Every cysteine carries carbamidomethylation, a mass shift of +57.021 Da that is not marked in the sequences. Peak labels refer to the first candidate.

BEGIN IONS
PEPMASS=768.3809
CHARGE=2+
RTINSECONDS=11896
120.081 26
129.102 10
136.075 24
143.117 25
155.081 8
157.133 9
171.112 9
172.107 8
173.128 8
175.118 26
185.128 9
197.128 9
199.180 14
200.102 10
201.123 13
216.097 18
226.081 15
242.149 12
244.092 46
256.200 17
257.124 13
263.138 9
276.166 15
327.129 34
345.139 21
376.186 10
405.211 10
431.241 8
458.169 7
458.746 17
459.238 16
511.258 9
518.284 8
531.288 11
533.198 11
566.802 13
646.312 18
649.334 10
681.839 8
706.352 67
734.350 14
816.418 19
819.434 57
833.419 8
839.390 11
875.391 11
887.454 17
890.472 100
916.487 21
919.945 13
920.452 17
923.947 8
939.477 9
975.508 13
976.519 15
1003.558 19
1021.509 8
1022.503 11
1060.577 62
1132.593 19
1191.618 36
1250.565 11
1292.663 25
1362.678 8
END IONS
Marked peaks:
* 175.118 = y1 +R
* 276.166 = y2 +T
* 405.211 = y3 +E
* 649.334 = y5 +MI
* 706.352 = y6 +G
* 819.434 = y7 +L
* 890.472 = y8 +A
* 1003.558 = y9 +I
* 1060.577 = y10 +G
* 1191.618 = y11 +M
* 1292.663 = y12 +T
* 244.092 = b2 +NE
* 345.139 = b3 +T
* 533.198 = b5 +MG
* 226.081 = b2-H2O
* 327.129 = b3-H2O
* 458.169 = b4-H2O
* 216.097 = a2
* 143.117 = int. GI-CO
* 157.133 = int. IA-CO
* 171.112 = int. GI
* 185.128 = int. IA
* 242.149 = int. GIA
Rank 1: NETMGIALGMIETR, 0.99
PTMs: none
Theoretical neutral mass: 1534.7483 Da
Intensity explained: 55%
Bonds covered: 11 of 13
Precursor neutral mass: 1534.747 Da
Cleavage: one end was not made by the enzyme

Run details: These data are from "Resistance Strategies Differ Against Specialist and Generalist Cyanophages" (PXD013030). Recorded for this sample: organism: Synechococcus; treatment: cyanophage infection. The proteins had been digested by trypsin. Recorded with HCD fragmentation (instrument: Q Exactive).